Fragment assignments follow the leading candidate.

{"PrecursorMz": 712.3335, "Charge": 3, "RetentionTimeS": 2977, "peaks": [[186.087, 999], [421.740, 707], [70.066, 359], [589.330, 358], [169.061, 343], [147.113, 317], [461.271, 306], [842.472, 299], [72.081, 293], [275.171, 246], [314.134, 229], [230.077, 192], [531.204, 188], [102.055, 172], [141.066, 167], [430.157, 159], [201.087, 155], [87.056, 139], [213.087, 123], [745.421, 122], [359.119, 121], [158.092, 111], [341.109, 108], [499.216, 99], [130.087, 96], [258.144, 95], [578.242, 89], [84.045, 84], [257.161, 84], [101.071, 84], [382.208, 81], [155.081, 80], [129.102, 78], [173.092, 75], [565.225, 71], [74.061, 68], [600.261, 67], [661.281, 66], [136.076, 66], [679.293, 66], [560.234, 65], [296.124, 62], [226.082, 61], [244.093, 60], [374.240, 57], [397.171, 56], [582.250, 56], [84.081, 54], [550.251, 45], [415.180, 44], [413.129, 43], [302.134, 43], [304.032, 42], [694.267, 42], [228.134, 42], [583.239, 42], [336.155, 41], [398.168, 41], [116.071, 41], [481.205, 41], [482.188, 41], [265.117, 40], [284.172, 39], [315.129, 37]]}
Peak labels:
ion	m/z
immonium P	70.066
immonium V	72.081
y1++	74.061
immonium E-H2O	84.045
immonium K-NH3	84.081
immonium N	87.056
immonium Q	101.071
immonium E	102.055
y1-H2O	129.102
y1-NH3	130.087
immonium Y	136.076
y1	147.113
internal PG	155.081
a2	158.092
b2-NH3	169.061
internal TA	173.092
b2	186.087
internal AE	201.087
internal PD	213.087
internal EN-H2O	226.082
internal VQ	228.134
internal ND	230.077
internal EN	244.093
y2-H2O	257.161
y2-NH3	258.144
internal TY	265.117
y2	275.171
internal PDT-H2O	296.124
internal TAE	302.134
internal PDT	314.134
internal AEN	315.129
internal YTA	336.155
internal END-H2O	341.109
internal END	359.119
y3	374.240
internal PGVQ	382.208
b4	398.168
internal PDTT	415.180
y8++	421.740
internal AEND	430.157
y4	461.271
b5-H2O	481.205
b5-NH3	482.188
b5	499.216
internal PDTTY	578.242
b6-H2O	582.250
b6-NH3	583.239
y5	589.330
b6	600.261
internal PDTTYT	679.293
y7	745.421
y8	842.472
Plausible peptides: {"ANPDTTYTAENDPGVQSVQK": "very strong"}
Chemical formula: C89H139N25O36
Monoisotopic mass: 2133.9815 Da
Precursor error: -1.3 ppm
Bonds covered: 11 of 19
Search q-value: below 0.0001
Residues whose order the peaks leave open: A1-N2, P3-D4, Y7-D12, G14-V15

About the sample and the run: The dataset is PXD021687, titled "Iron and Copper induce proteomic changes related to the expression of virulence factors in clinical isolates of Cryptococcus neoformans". The sample derives from Cryptococcus neoformans VNI. Protein cleavage by trypsin. What were the spectra measured on? Q Exactive HF.